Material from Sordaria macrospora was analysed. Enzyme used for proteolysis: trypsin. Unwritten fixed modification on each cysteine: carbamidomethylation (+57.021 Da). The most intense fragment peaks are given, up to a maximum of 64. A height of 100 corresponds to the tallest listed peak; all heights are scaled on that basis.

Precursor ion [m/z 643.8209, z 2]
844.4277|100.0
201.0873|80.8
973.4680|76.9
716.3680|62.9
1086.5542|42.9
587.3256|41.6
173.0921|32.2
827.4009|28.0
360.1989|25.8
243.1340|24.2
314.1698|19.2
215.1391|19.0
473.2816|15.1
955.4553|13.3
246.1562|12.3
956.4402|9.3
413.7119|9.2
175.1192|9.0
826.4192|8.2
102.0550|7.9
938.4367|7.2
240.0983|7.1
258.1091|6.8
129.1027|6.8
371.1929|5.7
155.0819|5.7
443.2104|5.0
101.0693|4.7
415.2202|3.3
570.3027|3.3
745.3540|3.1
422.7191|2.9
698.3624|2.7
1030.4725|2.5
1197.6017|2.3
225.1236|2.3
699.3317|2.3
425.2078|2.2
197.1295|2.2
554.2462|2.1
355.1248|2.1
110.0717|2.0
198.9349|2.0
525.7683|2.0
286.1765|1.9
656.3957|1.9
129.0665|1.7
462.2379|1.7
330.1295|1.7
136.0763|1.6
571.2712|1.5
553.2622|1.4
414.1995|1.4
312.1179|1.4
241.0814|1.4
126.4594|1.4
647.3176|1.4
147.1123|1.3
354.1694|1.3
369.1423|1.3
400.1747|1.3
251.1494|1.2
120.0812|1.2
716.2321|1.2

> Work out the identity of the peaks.
101.0693 (Imm-Q) | 102.0550 (Imm-E) | 173.0921 (a2) | 175.1192 (y1) | 201.0873 (b2) | 215.1391 (internal EL-CO) | 225.1236 (internal EL-H2O) | 240.0983 (internal EQ-H2O) | 243.1340 (internal EL) | 246.1562 (y2) | 258.1091 (internal EQ) | 286.1765 (a3) | 314.1698 (b3) | 360.1989 (y3) | 371.1929 (internal LEQ) | 413.7119 (y7-H2O++) | 414.1995 (y7-NH3++) | 415.2202 (a4) | 422.7191 (y7++) | 443.2104 (b4) | 473.2816 (y4) | 553.2622 (b5-H2O) | 554.2462 (b5-NH3) | 570.3027 (y5-NH3) | 571.2712 (b5) | 587.3256 (y5) | 698.3624 (y6-H2O) | 716.3680 (y6) | 826.4192 (y7-H2O) | 827.4009 (y7-NH3) | 844.4277 (y7) | 955.4553 (y8-H2O) | 956.4402 (y8-NH3) | 973.4680 (y8) | 1086.5542 (y9)

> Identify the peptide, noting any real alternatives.
AELEQENLNAR
Conf.: secure

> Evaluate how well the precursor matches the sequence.
The error is +0.8 ppm, given a calculated m/z of 643.8204.